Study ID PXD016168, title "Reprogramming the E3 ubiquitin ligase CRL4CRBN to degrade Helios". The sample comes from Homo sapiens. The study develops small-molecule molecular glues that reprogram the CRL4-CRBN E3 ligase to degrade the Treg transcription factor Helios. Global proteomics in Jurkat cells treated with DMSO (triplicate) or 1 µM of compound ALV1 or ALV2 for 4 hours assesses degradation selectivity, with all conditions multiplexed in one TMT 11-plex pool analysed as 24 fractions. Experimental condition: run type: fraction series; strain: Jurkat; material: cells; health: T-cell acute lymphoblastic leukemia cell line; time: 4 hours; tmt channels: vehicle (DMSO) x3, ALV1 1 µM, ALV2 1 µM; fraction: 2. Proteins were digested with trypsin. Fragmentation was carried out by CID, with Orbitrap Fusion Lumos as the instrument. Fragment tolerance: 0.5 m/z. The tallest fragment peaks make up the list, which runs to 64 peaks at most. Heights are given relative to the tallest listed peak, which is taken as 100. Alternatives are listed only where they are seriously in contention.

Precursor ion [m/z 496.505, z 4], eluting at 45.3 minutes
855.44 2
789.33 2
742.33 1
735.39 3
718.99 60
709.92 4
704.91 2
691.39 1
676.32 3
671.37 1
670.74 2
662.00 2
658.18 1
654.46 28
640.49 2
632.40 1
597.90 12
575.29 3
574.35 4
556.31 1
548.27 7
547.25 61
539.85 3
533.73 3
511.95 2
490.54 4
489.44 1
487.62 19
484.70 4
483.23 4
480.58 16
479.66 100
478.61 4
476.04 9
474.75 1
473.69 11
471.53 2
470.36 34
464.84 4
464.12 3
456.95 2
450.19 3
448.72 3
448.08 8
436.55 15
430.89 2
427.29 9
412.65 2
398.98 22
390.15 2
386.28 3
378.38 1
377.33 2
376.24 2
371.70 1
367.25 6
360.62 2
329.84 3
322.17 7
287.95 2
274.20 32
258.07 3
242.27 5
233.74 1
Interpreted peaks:
322.17 → y2 +M(+15.99)R
450.19 → y3 +Q
547.25 → y4 +P
274.20 → y4^2+
676.32 → y5 +E
789.33 → y6 +L
735.39 → y12^2+
367.25 → b1 +(+229.16)-H
597.90 → b8^2+
398.98 → b8^3+
654.46 → b9^2+ +L
436.55 → b9^3+
718.99 → b10^2+ +E
479.66 → b10^3+
548.27 → y4 13C
Peptide call: (+229.16)-HFEVLHSDLEPQM(+15.99)R
Assignment confidence: 99%
Modifications: a TMT 6/10/11-plex tag on the N-terminus and oxidation on M13; Chemical formula: C84[13C]4H136N23[15N]O26S; Intensity explained: 64%; Backbone bonds with an ion: 7 of 13; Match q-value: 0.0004; Protein match: G1/S-specific cyclin-E2 (CCNE2, O96020); Position in protein: 129-142; Species: Homo sapiens; Residues whose order the peaks leave open: E3-D8, M13-R14